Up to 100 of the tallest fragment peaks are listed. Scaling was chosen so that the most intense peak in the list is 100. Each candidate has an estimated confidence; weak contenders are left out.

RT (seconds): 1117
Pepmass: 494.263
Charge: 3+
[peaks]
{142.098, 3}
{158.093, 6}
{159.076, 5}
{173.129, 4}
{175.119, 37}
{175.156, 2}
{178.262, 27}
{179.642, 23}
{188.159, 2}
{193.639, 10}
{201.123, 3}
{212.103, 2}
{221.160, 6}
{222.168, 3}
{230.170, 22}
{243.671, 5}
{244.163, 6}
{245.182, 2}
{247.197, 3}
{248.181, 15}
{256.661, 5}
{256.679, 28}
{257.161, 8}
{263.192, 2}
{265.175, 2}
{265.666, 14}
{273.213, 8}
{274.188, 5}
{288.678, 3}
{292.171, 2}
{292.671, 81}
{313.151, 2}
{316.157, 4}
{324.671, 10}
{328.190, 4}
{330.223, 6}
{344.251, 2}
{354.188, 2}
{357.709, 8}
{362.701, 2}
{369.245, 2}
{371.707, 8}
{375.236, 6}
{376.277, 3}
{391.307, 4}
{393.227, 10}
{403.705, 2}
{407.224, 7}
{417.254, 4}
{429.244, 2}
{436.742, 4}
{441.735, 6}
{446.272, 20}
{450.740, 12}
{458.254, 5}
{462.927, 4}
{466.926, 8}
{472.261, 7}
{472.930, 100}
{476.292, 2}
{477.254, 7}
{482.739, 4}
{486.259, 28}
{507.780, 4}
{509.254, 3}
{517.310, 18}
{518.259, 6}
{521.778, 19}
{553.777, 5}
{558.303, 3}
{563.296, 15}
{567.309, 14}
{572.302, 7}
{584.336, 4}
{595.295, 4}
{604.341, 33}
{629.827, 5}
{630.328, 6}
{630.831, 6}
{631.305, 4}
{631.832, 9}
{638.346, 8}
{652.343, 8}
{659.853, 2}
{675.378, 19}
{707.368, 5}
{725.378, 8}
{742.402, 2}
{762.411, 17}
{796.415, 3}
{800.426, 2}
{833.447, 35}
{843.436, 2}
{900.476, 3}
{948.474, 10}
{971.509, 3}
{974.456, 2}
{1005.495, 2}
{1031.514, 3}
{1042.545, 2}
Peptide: [+229.1629]-RM[+15.9949]DASASAATVR, 99%
Molecular formula: C56[13C]4H106N19[15N]O21S; Theoretical neutral mass: 1479.7667 Da; Intensity explained: 44%; Backbone bonds with an ion: 11 of 11
Marked peaks: 158.093 [y1-17]; 175.119 [y1]; 193.639 [b1^2+]; 230.170 [cleaved tag]; 257.161 [y2-17]; 274.188 [y2]; 316.157 [b3-17^2+]; 324.671 [b3^2+]; 375.236 [y3]; 403.705 [b5^2+]; 429.244 [y4-17]; 446.272 [y4]; 472.930 [parent-64^3+]; 482.739 [b7^2+]; 509.254 [b8-18^2+]; 517.310 [y5]; 518.259 [b8^2+]; 553.777 [b9^2+]; 584.336 [b3-64]; 595.295 [b10-18^2+]; 604.341 [y6]; 630.328 [b3-18]; 631.305 [b3-17]; 675.378 [y7]; 742.402 [b5-64]; 762.411 [y8]; 833.447 [y9]; 900.476 [b7-64]; 948.474 [y10]; 971.509 [b8-64]; 1031.514 [y11-64]; 1042.545 [b9-64]

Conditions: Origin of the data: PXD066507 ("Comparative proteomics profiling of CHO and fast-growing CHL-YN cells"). The sample was prepared from Cricetulus griseus. The sample: tmt channels: CHO-K1-IgG cells, CHL-YN-IgG cells, lung tissue (triplicates); fraction: 12. The proteins were cleaved with trypsin. For these measurements the instrument was Orbitrap Fusion Lumos and fragmentation was done by HCD.